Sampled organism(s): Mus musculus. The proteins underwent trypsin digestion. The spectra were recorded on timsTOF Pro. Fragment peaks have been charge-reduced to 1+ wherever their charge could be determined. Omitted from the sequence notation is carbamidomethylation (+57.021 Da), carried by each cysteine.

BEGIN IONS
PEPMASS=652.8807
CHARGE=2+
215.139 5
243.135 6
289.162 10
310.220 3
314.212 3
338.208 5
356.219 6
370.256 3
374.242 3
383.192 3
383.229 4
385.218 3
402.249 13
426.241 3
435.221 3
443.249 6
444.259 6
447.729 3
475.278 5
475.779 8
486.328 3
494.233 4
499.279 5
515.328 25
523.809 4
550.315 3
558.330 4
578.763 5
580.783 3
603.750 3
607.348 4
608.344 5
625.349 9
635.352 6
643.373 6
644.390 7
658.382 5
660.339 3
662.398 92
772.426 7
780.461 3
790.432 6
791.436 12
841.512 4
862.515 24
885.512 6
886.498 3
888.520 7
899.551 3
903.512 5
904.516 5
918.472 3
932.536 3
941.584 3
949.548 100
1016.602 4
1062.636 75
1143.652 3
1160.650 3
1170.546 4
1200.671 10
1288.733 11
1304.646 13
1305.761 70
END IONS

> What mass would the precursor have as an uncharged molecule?
In daltons, 1303.747, from (m/z − 1.00728) × 2.

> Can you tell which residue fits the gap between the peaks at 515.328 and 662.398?
Here the gap is 147.070, a match for phenylalanine (F) with its residue mass of 147.068.

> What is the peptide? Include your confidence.
1. ELISK[+72.0211]FLLNR: 0.90

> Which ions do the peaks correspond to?
a2 at 215.14; b2 at 243.14; y2 at 289.16; b3-H2O at 338.21; b3 at 356.22; internal-FLL at 374.24; y3-NH3 at 385.22; y3 at 402.25; internal-SK[+72.0211]F at 435.22; b4 at 443.25; y7^2+ at 475.28; y4 at 515.33; b5-H2O at 625.35; b5 at 643.37; y5 at 662.40; b6-H2O at 772.43; b6 at 790.43; y6 at 862.52; b7-H2O at 885.51; b7-NH3 at 886.50; b7 at 903.51; y7 at 949.55; b8 at 1016.60; y8 at 1062.64

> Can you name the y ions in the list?
y2, y3, y4, y5, y6, y7 and y8.

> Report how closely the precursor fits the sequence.
Expected m/z 652.8823; deviation -2.4 ppm.